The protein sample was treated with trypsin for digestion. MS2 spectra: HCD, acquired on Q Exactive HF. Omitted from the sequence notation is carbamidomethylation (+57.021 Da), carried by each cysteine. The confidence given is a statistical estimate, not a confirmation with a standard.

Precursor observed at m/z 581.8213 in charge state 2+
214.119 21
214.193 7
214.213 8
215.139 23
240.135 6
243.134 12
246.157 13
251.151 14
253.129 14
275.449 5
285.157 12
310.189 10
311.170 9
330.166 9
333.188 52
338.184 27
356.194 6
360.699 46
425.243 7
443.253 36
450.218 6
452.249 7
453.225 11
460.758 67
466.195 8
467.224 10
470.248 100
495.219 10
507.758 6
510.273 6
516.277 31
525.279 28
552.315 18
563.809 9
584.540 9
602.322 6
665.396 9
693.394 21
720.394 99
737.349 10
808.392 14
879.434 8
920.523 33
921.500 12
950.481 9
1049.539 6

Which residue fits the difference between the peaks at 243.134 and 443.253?
Observed difference: 200.119. Matching residue: lysine (K) with lactylation. Residue mass: 200.116.

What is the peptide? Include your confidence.
  LEK[+72.0211]HLHSAR: 90%

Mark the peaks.
246.157,y2
333.188,y3
470.248,y4
720.394,y6
360.699,y6^2
460.758,y7^2
525.279,y8^2
243.134,b2
443.253,b3
693.394,b5
453.225,y4-17
452.249,y7-17^2
516.277,y8-18^2
425.243,b3-18
215.139,a2
665.396,a5
251.151,int(HL)
310.189,int(K[+72.0211]H-28)
330.166,int(EK[+72.0211])
338.184,int(K[+72.0211]H)
467.224,int(EK[+72.0211]H)

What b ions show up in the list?
b2, b3 and b5.

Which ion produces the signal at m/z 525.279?
The ion y8^2 gives the peak at m/z 525.279; it corresponds to the last 8 residues (EKHLHSAR), charge 2+.